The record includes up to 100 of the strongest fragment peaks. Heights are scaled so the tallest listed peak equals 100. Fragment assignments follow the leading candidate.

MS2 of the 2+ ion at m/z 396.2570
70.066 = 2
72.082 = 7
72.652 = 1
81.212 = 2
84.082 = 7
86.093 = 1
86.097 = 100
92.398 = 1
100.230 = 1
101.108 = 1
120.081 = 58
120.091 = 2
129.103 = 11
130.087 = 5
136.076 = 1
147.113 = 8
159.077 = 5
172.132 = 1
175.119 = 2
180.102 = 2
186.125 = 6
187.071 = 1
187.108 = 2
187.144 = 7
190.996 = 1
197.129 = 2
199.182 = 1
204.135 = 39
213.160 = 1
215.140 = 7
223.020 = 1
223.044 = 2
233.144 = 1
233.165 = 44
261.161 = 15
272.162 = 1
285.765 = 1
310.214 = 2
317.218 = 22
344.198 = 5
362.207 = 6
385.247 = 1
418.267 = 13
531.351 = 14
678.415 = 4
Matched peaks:
147.11 → y1 +K
204.14 → y2 +G
317.22 → y3 +I
418.27 → y4 +T
531.35 → y5 +L
678.42 → y6 +F
261.16 → b2 +LF
129.10 → y1-H2O
130.09 → y1-NH3
186.13 → y2-H2O
187.11 → y2-NH3
233.17 → a2
187.14 → internal-LT-CO
197.13 → internal-LT-H2O
215.14 → internal-LT
272.16 → internal-TIG
344.20 → internal-FLT-H2O
362.21 → internal-FLT
385.25 → internal-LTIG
84.08 → K-NH3 immonium
86.10 → L/I immonium
101.11 → K immonium
120.08 → F immonium
Sequence: LFLTIGK [firm, 99%]
Modifications: none; Precursor error: +5.3 ppm; Explained intensity: 90%; Bonds covered: 6 of 6; Neutral mass: 790.499 Da; Order taken from the database: none

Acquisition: Species: Sordaria macrospora. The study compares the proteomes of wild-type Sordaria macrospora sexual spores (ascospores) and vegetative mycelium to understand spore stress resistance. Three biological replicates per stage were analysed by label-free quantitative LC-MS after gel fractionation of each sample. Conditions of this sample: genotype: wild type; medium: SWG medium. Protease used: trypsin. Acquired on Q Exactive HF with HCD.